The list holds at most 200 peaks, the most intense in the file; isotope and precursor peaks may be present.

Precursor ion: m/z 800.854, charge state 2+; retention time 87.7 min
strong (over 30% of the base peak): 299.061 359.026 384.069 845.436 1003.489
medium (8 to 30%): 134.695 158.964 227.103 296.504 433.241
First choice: SC[+45.9877]M[+15.9949]LTGTPESVQSAK (fairly high, 90%)
Molecular formula: C63H109N17O25S3 | Explained intensity: 61% | Bonds covered: 4 of 14 | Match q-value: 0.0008 | Protein match: Far upstream element-binding protein 1 (FUBP1, Q96AE4) | Residues: 147-161 | Residues the ladder does not order: S1-M3, L4-T5, G6-T7, P8-V11, Q12-K15
Peak labels:
- int. PE, 227.103
- b3, 384.069
- y4, 433.241
- y8, 845.436
- y10, 1003.489

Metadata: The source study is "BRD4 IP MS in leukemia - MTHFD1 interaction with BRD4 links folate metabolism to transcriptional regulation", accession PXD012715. Sample organism: Homo sapiens. Recorded for this sample: strain: MV4-11; material: nuclear extract of leukemia cells; treatment: anti-BRD4 pull-down; extract: BRD4 immunopurification, on-bead digest. The proteins were cleaved with trypsin. For these measurements the instrument was Q Exactive and fragmentation was done by HCD.